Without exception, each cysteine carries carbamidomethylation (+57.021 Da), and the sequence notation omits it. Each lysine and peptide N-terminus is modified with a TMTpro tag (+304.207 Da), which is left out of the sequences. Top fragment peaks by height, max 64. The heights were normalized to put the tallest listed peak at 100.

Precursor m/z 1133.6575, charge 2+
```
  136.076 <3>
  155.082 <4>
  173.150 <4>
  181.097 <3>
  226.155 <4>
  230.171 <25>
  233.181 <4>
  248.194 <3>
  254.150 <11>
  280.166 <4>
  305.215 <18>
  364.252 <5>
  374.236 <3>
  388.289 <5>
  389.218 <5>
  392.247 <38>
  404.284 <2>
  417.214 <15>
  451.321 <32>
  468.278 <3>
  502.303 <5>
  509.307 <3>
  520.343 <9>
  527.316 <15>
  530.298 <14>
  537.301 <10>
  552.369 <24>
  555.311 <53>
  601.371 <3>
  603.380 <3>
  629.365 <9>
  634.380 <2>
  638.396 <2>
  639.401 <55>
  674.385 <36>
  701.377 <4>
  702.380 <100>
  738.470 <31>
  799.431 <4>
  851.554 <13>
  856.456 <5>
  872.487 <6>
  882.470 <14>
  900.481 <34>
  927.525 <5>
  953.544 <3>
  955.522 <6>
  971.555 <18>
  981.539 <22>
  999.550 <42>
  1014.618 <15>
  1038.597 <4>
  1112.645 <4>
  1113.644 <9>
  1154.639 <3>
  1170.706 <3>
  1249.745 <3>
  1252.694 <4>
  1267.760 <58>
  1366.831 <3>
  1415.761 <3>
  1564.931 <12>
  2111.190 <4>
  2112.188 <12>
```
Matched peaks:
ion	m/z
y1	451.321
y2	552.369
y3	639.401
y4	738.470
y5	851.554
y6	1014.618
y8	1170.706
y9	1267.760
y9++	634.380
y10	1366.831
y12	1564.931
b1	392.247
b2	555.311
b3	702.380
b4	799.431
b5	900.481
b6	999.550
b9	1252.694
b10	1415.761
y9-H2O	1249.745
b2-H2O	537.301
b5-H2O	882.470
b6-H2O	981.539
a1	364.252
a2	527.316
a3	674.385
a5	872.487
a6	971.555
internal-PG	155.082
internal-VPG	254.150
internal-PGVY	417.214
internal-PGVYI	530.298
internal-PGVYIV	629.365
imm. Y	136.076
tag ion	305.215
Possible sequences:
1. SYFPTVPGVYIVSTK - 99%
Molecular formula: C96[13C]14H170N18[15N]4O28
Explained intensity: 83%
Backbone bonds with an ion: 13 of 14
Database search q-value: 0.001
Protein match: Filamin-B (FLNB, O75369)
Organism: Homo sapiens
Neutral mass: 2265.300 Da

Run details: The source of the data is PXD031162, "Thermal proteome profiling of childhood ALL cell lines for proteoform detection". The sample is from Homo sapiens. Proteins were cut into peptides with trypsin. Instrument: Q Exactive HF, HCD.